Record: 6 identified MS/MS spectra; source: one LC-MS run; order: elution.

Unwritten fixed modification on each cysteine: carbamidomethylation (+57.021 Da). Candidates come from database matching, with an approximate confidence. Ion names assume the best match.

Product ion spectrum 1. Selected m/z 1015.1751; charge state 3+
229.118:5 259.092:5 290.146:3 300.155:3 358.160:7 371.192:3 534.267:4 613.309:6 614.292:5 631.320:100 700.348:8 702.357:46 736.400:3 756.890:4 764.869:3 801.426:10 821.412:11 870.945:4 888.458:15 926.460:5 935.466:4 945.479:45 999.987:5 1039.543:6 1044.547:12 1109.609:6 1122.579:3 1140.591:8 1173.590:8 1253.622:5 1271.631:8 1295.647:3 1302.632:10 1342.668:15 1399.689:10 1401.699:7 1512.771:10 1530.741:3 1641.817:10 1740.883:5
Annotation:
290.146,y2+ +DR
534.267,y4+ +PF
631.320,y5+ +P
702.357,y6+ +A
801.426,y7+ +V
888.458,y8+ +S
945.479,y9+ +G
1044.547,y10+ +V
1173.590,y11+ +E
1302.632,y12+ +E
1401.699,y13+ +V
1530.741,y14+ +E
926.460,b9+
1039.543,b10+ +L
1140.591,b11+ +T
1271.631,b12+ +M
1342.668,b13+ +A
1399.689,b14+ +G
700.348,b14++
1512.771,b15+ +L
756.890,b15++
1641.817,b16+ +E
821.412,b16++
1740.883,b17+ +V
870.945,b17++
935.466,b18++ +E
999.987,b19++ +E
613.309,y5-H2O+
614.292,y5-NH3+
1122.579,b11-H2O+
1253.622,b12-H2O+
229.118,internal EV
259.092,internal EE
300.155,internal DAL
358.160,internal EVE
371.192,internal AGLE
Proposed peptides: {"ISTDALSHTLTMAGLEVEEVGSVAPPFDR selected as M+1": 0.99}
Formula: C132H212N34O46S; Monoisotopic mass: 3041.5016 Da; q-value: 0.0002

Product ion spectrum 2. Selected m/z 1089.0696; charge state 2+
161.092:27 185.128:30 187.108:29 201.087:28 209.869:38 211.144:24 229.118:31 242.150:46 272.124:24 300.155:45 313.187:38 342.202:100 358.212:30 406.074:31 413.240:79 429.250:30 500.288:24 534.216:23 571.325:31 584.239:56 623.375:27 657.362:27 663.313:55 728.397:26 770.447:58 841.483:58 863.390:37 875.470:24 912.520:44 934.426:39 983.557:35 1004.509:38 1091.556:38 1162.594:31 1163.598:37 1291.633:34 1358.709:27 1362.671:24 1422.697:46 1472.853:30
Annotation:
161.092,y2+ +AA
229.118,b2+ +LD
342.202,b3+ +L
413.240,b4+ +A
623.375,b6+ +PL
770.447,b7+ +F
841.483,b8+ +A
912.520,b9+ +A
983.557,b10+ +A
313.187,y4-H2O+
1358.709,b13-NH3+
242.150,internal AGL
272.124,internal AEA
300.155,internal DLA
358.212,internal PLF
429.250,internal APLF
500.288,internal PLFAA
571.325,internal PLFAAA
Proposed peptides: {"LDLAPLFAAATQYQAEAAGLAA selected as M+1": 0.90}
Formula: C99H154N24O31; Monoisotopic mass: 2175.1212 Da; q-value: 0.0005

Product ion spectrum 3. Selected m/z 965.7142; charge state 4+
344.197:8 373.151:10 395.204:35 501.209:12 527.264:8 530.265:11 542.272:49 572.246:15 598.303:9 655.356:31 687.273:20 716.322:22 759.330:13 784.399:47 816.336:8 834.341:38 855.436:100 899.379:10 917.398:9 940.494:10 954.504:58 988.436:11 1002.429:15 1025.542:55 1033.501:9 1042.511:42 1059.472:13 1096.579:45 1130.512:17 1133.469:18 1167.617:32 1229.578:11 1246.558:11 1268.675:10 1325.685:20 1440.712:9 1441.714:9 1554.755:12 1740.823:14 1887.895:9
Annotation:
395.204,y3+ +YGR
542.272,y4+ +F
655.356,y5+ +L
784.399,y6+ +E
855.436,y7+ +A
954.504,y8+ +V
1025.542,y9+ +A
1096.579,y10+ +A
1167.617,y11+ +A
1268.675,y12+ +T
1325.685,y13+ +G
1440.712,y14+ +D
1554.755,y15+ +N
1740.823,y17+ +GE
1887.895,y18+ +F
1042.511,y20++ +PV
373.151,b3+ +AWD
501.209,b4+ +Q
572.246,b5+ +A
687.273,b6+ +D
834.341,b7+ +F
1002.429,b9+ +PA
1133.469,b10+ +M
1246.558,b11+ +L
1033.501,y20-H2O++
816.336,b7-H2O+
344.197,internal PVF
527.264,internal PAMLN
530.265,internal PVFGE
598.303,internal PAMLNA
1441.714,y14+ 13C
Proposed peptides: {"AWDQADFPAMLNAATGLPVFGENDGTAAAVAELFYGR selected as M+3": 0.99}
Formula: C174H254N44O54S; Monoisotopic mass: 3855.8203 Da; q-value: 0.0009

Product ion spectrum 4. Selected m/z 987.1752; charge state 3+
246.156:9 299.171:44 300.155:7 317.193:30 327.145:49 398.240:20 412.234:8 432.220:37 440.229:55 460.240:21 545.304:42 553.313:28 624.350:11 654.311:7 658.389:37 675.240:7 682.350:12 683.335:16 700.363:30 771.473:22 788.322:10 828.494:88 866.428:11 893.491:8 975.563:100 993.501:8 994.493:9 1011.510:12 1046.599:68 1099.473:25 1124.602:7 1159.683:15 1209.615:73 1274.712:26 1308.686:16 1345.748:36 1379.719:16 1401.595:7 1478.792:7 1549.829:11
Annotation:
246.156,y2+ +AR
317.193,y3+ +A
432.220,y4+ +D
545.304,y5+ +L
658.389,y6+ +L
771.473,y7+ +L
828.494,y8+ +G
975.563,y9+ +F
1046.599,y10+ +A
1159.683,y11+ +L
1274.712,y12+ +D
1345.748,y13+ +A
299.171,b3+ +GIQ
398.240,b4+ +V
700.363,b7+ +SNT
1011.510,b10+ +PDV
1124.602,b11+ +L
682.350,b7-H2O+
683.335,b7-NH3+
993.501,b10-H2O+
994.493,b10-NH3+
300.155,internal ADL
654.311,internal PDVLND
Proposed peptides: {"GIQVSNTPDVLNDCVADLAFGLLLDAAR selected as M+2": 0.99}
Formula: C128H209N35O43S; Monoisotopic mass: 2956.4964 Da; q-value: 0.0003

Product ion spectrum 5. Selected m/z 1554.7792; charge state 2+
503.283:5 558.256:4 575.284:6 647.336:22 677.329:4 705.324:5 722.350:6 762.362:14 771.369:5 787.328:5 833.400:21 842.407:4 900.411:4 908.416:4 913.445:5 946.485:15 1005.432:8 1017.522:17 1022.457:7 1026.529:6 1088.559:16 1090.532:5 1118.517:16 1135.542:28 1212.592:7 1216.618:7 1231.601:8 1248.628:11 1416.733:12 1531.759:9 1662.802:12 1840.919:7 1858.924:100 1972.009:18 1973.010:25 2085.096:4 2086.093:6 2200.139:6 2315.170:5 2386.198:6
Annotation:
503.283,y5+
647.336,y7+ +GS
762.362,y8+ +D
833.400,y9+ +A
946.485,y10+ +L
1017.522,y11+ +A
1088.559,y12+ +A
1216.618,y13+ +Q
1416.733,y15+ +SL
1531.759,y16+ +D
1662.802,y17+ +M
1858.924,y19+ +PV
1972.009,y20+ +L
2085.096,y21+ +L
575.284,b5+
722.350,b6+ +F
908.416,b8+ +AD
1022.457,b9+ +N
1135.542,b10+ +L
1248.628,b11+ +L
1840.919,y19-H2O+
558.256,b5-NH3+
705.324,b6-NH3+
1005.432,b9-NH3+
1118.517,b10-NH3+
1231.601,b11-NH3+
1973.010,y20+ 13C
2086.093,y21+ 13C
Proposed peptides: {"FAIENFADNLLPVMDSLQAALADGSGDIAK selected as M+2": 0.99}
Formula: C137H216N34O46S; Monoisotopic mass: 3105.5329 Da; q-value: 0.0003

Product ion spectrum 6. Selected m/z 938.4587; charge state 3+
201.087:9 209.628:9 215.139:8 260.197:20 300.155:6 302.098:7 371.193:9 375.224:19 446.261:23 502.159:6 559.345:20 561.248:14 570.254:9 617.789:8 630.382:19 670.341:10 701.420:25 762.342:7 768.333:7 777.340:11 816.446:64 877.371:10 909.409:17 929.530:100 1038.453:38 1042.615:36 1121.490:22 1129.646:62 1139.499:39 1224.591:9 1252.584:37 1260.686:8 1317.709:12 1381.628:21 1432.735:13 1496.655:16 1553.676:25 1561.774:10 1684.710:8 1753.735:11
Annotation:
260.197,y2+ +LK
375.224,y3+ +D
446.261,y4+ +A
559.345,y5+ +L
630.382,y6+ +A
701.420,y7+ +A
816.446,y8+ +D
929.530,y9+ +L
1042.615,y10+ +I
1129.646,y11+ +S
1260.686,y12+ +M
1317.709,y13+ +G
1432.735,y14+ +N(+0.98)
1561.774,y15+ +E
201.087,b2+ +AE
762.342,b6+
909.409,b7+ +F
1038.453,b8+ +E
1139.499,b9+ +T
570.254,b9++
1252.584,b10+ +I
1381.628,b11+ +E
1496.655,b12+ +N(+0.98)
1553.676,b13+ +G
777.340,b13++
1684.710,b14+ +M
1121.490,b9-H2O+
561.248,b9-H2O++
617.789,b10-H2O++
768.333,b13-H2O++
1753.735,b15-H2O+
877.371,b15-H2O++
1224.591,a10+
215.139,internal TI
300.155,internal LDA
302.098,internal EN(+0.98)G
371.193,internal LDAA
Proposed peptides: {"AEEERFFETIEN(+0.98)GMSILDAALADLK": 0.99}
Formula: C123H193N29O44S; Monoisotopic mass: 2812.3477 Da; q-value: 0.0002

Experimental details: Organism of origin: Cupriavidus necator H16. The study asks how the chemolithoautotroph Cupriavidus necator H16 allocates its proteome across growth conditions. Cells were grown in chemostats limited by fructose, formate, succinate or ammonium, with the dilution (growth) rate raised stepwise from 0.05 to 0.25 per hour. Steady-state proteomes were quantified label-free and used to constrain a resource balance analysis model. Cleaved with trypsin. Measured on Q Exactive HF (HCD).